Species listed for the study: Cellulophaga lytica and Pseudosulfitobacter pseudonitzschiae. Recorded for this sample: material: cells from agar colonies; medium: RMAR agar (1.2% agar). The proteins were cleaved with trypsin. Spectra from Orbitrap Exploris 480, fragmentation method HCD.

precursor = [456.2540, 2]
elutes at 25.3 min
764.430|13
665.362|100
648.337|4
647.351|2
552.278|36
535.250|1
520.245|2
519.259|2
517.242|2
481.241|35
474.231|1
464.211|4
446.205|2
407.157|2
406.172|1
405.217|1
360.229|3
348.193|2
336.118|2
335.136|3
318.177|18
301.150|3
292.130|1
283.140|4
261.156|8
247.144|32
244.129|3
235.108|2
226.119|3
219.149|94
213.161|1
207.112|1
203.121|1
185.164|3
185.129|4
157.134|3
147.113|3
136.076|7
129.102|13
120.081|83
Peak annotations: {"147.11": "y1", "261.16": "y2", "318.18": "y3", "481.24": "y4", "552.28": "y5", "665.36": "y6", "764.43": "y7", "247.14": "b2", "360.23": "b3", "129.10": "y1-H2O", "244.13": "y2-NH3", "301.15": "y3-NH3", "464.21": "y4-NH3", "535.25": "y5-NH3", "648.34": "y6-NH3", "219.15": "a2", "157.13": "internal LA-CO", "185.13": "internal LA", "185.16": "internal VL-CO", "207.11": "internal AY-CO", "213.16": "internal VL", "235.11": "internal AY", "292.13": "internal AYG", "335.14": "internal YGN", "348.19": "internal LAY", "406.17": "internal AYGN", "120.08": "imm(F)", "136.08": "imm(Y)"}
Rank 1: FVLAYGNK (99%)
Mods: none | Chemical formula: C44H66N10O11 | Share of listed intensity explained: 95% | Backbone bonds with an ion: 7 of 7 | From protein: Nitric oxide dioxygenase (Celly_1376, F0RHT9) | Position in protein: 142-149 | Protein's organism: Cellulophaga lytica | Precursor neutral mass: 910.493 Da